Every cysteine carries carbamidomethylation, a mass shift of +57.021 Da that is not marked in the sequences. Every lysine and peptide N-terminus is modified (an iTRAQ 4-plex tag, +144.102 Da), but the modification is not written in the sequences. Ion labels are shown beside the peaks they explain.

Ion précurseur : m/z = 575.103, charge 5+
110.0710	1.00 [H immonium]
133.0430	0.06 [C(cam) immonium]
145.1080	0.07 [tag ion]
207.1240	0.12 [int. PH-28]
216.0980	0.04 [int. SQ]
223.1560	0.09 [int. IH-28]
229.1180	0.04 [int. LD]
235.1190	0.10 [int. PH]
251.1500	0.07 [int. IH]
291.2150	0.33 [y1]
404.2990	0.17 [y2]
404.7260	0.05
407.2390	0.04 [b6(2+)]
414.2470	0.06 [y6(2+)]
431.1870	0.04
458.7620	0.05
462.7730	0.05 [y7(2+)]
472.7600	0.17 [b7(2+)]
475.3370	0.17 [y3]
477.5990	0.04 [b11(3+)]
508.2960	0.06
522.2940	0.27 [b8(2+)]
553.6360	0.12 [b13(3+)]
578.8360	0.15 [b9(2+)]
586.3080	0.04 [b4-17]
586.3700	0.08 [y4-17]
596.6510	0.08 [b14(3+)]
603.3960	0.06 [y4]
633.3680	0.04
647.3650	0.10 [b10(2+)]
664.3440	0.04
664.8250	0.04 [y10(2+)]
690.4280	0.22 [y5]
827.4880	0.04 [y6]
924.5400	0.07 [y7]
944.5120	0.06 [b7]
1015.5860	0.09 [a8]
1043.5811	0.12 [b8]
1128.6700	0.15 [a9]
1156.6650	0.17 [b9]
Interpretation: TSNRPLMVIHHLDECPHSQALK, probability 0.99
Intensity explained: 94%; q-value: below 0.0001; Organism: Mus musculus; Observed mass: 2870.479 Da

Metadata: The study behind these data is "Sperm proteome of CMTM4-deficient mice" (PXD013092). The sample analysed here came from Mus musculus. Experimental condition: material: sperm; itraq mix: Cmtm4 knockout and wild type. Proteolysis was carried out with trypsin. Instrument = Q Exactive.